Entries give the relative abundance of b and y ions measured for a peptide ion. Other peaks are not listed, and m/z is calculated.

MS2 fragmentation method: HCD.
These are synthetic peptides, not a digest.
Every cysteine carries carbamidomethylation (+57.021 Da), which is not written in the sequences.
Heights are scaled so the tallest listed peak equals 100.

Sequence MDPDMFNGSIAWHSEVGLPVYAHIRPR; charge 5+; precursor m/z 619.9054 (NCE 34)
• [175.1190,20] <y1>
• [247.0747,29] <b2>
• [272.1717,12] <y2>
• [344.1275,19] <b3>
• [370.2173,30] <y9³⁺>
• [375.2301,7] <y6²⁺>
• [456.7617,29] <y7²⁺>
• [459.1544,11] <b4>
• [506.2960,18] <y8²⁺>
• [554.8223,100] <y9²⁺>
• [577.6531,35] <y15³⁺>
• [590.1949,25] <b5>
• [639.6796,6] <y16³⁺>
• [639.8751,19] <y11²⁺>
• [663.3586,20] <y17³⁺>
• [689.4093,17] <y12²⁺>
• [701.0533,12] <y18³⁺>
• [730.0640,5] <y19³⁺>
• [749.0712,10] <y20³⁺>
• [753.9306,14] <y13²⁺>
• [787.0854,7] <y21³⁺>
• [797.4467,53] <y14²⁺>
• [865.9761,28] <y15²⁺>
• [959.0157,8] <y16²⁺>
• [994.5343,14] <y17²⁺>

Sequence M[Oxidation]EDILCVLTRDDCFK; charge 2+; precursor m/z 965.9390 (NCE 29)
• [147.1128,27] <y1>
• [277.0853,33] <b2>
• [294.1812,41] <y2>
• [392.1122,75] <b3>
• [454.2119,88] <y3>
• [505.1963,77] <b4>
• [569.2388,49] <y4>
• [618.2803,30] <b5>
• [684.2657,21] <y5>
• [713.8445,23] <y11²⁺>
• [739.3367,5] <b12²⁺>
• [770.3865,99] <y12²⁺>
• [778.3110,7] <b6>
• [819.3521,8] <b13²⁺>
• [827.9000,61] <y13²⁺>
• [840.3669,26] <y6>
• [877.3794,18] <b7>
• [892.4213,6] <y14²⁺>
• [941.4146,53] <y7>
• [1054.4987,73] <y8>
• [1153.5670,44] <y9>
• [1247.6123,7] <b10>
• [1313.5977,100] <y10>
• [1362.6392,27] <b11>
• [1426.6818,70] <y11>
• [1477.6661,32] <b12>
• [1539.7657,13] <y12>
• [1637.6968,6] <b13>
• [1784.7653,5] <b14>

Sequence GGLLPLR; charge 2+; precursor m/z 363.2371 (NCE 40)
• [115.0502,5] <b2>
• [175.1190,86] <y1>
• [228.1343,18] <b3>
• [288.2030,14] <y2>
• [385.2558,100] <y3>
• [498.3398,27] <y4>
• [611.4239,3] <y5>

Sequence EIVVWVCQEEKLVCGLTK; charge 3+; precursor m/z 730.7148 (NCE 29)
• [147.1128,9] <y1>
• [243.1339,24] <b2>
• [248.1605,7] <y2>
• [342.2024,15] <b3>
• [418.2660,5] <y4>
• [441.2708,3] <b4>
• [578.2966,9] <y5>
• [677.3651,6] <y6>
• [732.8629,38] <y12²⁺>
• [782.3971,48] <y13²⁺>
• [790.4492,5] <y7>
• [875.4368,100] <y14²⁺>
• [924.9709,45] <y15²⁺>
• [974.5052,37] <y16²⁺>
• [1022.5157,4] <b17²⁺>
• [1031.0472,2] <y17²⁺>
• [1047.5867,9] <y9>
• [1176.6293,4] <y10>
• [1304.6879,3] <y11>
• [1464.7185,4] <y12>

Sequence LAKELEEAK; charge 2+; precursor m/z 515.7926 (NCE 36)
• [147.1128,31] <y1>
• [185.1284,18] <b2>
• [218.1499,62] <y2>
• [313.2234,2] <b3>
• [347.1925,19] <y3>
• [423.7320,50] <y7²⁺>
• [442.2660,19] <b4>
• [459.2505,27] <y8²⁺>
• [476.2351,22] <y4>
• [555.3501,3] <b5>
• [589.3192,50] <y5>
• [684.3926,5] <b6>
• [718.3618,100] <y6>
• [813.4352,5] <b7>
• [846.4567,64] <y7>
• [917.4938,39] <y8>

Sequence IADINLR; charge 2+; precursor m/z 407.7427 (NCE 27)
• [175.1190,4] <y1>
• [185.1284,21] <b2>
• [288.2030,2] <y2>
• [300.1554,7] <b3>
• [402.2459,11] <y3>
• [515.3300,26] <y4>
• [630.3569,100] <y5>
• [701.3940,94] <y6>

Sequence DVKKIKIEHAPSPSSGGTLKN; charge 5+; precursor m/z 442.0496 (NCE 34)
• [131.0815,8] <y2²⁺>
• [133.0608,44] <y1>
• [187.6235,5] <y3²⁺>
• [215.1026,9] <b2>
• [238.1474,14] <y4²⁺>
• [261.1557,65] <y2>
• [266.6581,2] <y5²⁺>
• [356.7394,4] <b6²⁺>
• [364.5573,19] <b9³⁺>
• [374.2398,44] <y3>
• [388.2363,22] <b10³⁺>
• [420.5872,17] <b11³⁺>
• [449.5979,100] <b12³⁺>
• [471.2926,6] <b4>
• [475.2875,18] <y4>
• [481.9488,12] <b13³⁺>
• [510.9595,7] <b14³⁺>
• [532.3090,17] <y5>
• [539.9702,3] <b15³⁺>
• [546.3322,38] <b9²⁺>
• [558.9773,3] <b16³⁺>
• [581.8508,77] <b10²⁺>
• [589.3304,13] <y6>
• [630.3771,6] <b11²⁺>
• [673.8932,58] <b12²⁺>
• [676.3624,5] <y7>
• [763.3945,3] <y8>
• [765.9355,3] <b14²⁺>
• [1162.6942,3] <b10>

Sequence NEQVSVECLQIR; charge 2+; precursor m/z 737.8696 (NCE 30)
• [175.1190,14] <y1>
• [244.0928,17] <b2>
• [288.2030,9] <y2>
• [372.1514,43] <b3>
• [416.2616,6] <y3>
• [471.2198,11] <b4>
• [529.3456,5] <y4>
• [558.2518,3] <b5>
• [616.3268,1] <y10²⁺>
• [689.3763,16] <y5>
• [818.4189,40] <y6>
• [917.4873,20] <y7>
• [1004.5193,100] <y8>
• [1103.5878,42] <y9>
• [1231.6464,12] <y10>

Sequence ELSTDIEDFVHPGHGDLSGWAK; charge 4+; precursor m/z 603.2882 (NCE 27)
• [147.1128,10] <y1>
• [218.1499,3] <y2>
• [243.1339,28] <b2>
• [330.1660,4] <b3>
• [421.2073,5] <y12³⁺>
• [503.2529,7] <y14³⁺>
• [541.5952,14] <y15³⁺>
• [546.2406,4] <b5>
• [562.7778,34] <y11²⁺>
• [584.6094,36] <y16³⁺>
• [622.3041,53] <y17³⁺>
• [631.3073,22] <y12²⁺>
• [660.6464,62] <y18³⁺>
• [680.8415,16] <y13²⁺>
• [694.3290,31] <y19³⁺>
• [723.3396,32] <y20³⁺>
• [754.3757,23] <y14²⁺>
• [811.8892,51] <y15²⁺>
• [833.4152,9] <y8>
• [876.4105,100] <y16²⁺>
• [932.9525,19] <y17²⁺>
• [990.4659,30] <y18²⁺>
• [1124.5483,14] <y11>

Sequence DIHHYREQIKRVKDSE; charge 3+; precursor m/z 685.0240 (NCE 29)
• [148.0604,22] <y1>
• [229.1183,5] <b2>
• [235.0925,13] <y2>
• [366.1772,54] <b3>
• [411.7039,4] <b6²⁺>
• [478.2144,4] <y4>
• [503.2361,16] <b4>
• [540.2545,6] <b8²⁺>
• [596.7965,5] <b9²⁺>
• [694.3862,10] <y11²⁺>
• [775.9179,42] <y12²⁺>
• [844.4474,100] <y13²⁺>
• [852.4763,7] <b13²⁺>
• [909.9897,7] <b14²⁺>
• [912.9768,21] <y14²⁺>

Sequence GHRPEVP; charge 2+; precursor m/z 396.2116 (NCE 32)
• [116.0706,77] <y1>
• [195.0876,11] <b2>
• [215.1390,3] <y2>
• [289.1457,35] <b5²⁺>
• [338.6799,5] <b6²⁺>
• [351.1888,15] <b3>
• [367.7008,1] <y6²⁺>
• [448.2415,3] <b4>
• [577.2841,100] <b5>
• [597.3355,9] <y5>
• [676.3525,17] <b6>

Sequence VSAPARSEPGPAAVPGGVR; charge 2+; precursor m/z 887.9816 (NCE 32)
• [175.1190,20] <y1>
• [187.1077,3] <b2>
• [485.2831,29] <y5>
• [560.7909,3] <b12²⁺>
• [582.3358,9] <b6>
• [584.3515,5] <y6>
• [596.3094,4] <b13²⁺>
• [655.3886,5] <y7>
• [669.3679,3] <b7>
• [675.3679,5] <y14²⁺>
• [759.4128,13] <y16²⁺>
• [794.9313,4] <y17²⁺>
• [798.4105,42] <b8>
• [823.4785,7] <y9>
• [838.4474,2] <y18²⁺>
• [880.4999,9] <y10>
• [952.4847,6] <b10>
• [977.5527,100] <y11>
• [1106.5953,7] <y12>
• [1120.5746,3] <b12>
• [1191.6117,12] <b13>
• [1193.6273,22] <y13>
• [1290.6801,39] <b14>
• [1600.8442,12] <b18>